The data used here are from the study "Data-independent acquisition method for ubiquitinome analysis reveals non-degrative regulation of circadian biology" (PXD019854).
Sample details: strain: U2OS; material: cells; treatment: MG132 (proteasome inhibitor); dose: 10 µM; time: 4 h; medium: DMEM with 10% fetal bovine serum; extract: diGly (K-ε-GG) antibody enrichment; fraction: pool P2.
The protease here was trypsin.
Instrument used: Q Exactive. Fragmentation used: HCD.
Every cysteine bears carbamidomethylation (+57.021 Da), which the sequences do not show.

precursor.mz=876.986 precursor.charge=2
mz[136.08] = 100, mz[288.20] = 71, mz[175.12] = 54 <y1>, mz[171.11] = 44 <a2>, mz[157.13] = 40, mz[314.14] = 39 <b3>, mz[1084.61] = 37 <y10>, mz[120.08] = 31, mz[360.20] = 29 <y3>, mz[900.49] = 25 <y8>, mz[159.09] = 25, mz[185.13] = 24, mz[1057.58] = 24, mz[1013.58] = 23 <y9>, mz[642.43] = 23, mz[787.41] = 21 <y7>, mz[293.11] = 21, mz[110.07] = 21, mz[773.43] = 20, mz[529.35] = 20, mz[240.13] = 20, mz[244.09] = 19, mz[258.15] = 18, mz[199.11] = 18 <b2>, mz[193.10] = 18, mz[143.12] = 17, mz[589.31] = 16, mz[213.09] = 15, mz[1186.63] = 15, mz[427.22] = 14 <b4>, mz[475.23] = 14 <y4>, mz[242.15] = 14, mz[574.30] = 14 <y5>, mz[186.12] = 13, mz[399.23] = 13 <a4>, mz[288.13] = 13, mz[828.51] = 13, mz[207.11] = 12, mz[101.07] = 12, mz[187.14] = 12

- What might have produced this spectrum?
  TPDLK[GG]ALLNVVDNAR 99%

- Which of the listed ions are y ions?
  y1, y3, y4, y5, y7, y8, y9 and y10.

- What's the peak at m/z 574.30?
  That peak, m/z 574.30, is y5: the last 5 residues (VDNAR), charge 1+.

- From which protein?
  5'-3' exonuclease PLD3 (PLD3, Q8IV08), residues 305 to 319.